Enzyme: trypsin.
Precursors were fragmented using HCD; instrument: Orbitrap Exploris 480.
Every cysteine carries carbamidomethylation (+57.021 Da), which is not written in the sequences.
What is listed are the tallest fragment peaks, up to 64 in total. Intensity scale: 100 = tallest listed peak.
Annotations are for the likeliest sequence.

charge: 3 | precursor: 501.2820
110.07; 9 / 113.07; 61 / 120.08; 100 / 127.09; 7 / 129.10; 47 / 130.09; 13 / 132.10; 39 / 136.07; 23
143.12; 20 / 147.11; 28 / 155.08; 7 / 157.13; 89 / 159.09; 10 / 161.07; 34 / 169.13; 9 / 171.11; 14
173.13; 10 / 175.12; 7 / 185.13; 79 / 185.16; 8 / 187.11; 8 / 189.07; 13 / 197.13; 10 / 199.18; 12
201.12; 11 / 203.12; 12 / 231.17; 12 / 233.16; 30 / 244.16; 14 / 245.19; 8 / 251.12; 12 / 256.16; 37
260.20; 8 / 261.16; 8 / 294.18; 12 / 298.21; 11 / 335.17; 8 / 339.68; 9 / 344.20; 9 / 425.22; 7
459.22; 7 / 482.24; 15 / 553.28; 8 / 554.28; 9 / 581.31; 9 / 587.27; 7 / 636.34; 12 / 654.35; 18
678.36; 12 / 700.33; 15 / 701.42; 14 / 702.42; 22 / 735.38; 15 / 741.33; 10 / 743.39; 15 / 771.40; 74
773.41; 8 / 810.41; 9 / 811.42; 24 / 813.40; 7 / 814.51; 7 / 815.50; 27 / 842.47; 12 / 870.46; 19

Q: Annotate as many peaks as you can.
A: y1 +K = 147.11, y3 +GM = 335.17, y4 +F = 482.24, y5 +V = 581.31, y6 +P = 678.36, y6^2+ = 339.68, y7 +G = 735.38, b2 +AL = 185.13, b6 = 654.35, y1-H2O = 129.10, y1-NH3 = 130.09, b6-H2O = 636.34, a2 = 157.13, internal PVF = 344.20, immonium F = 120.08

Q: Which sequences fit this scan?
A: ALREPSLGPVFGMK
Est. probability: 0.90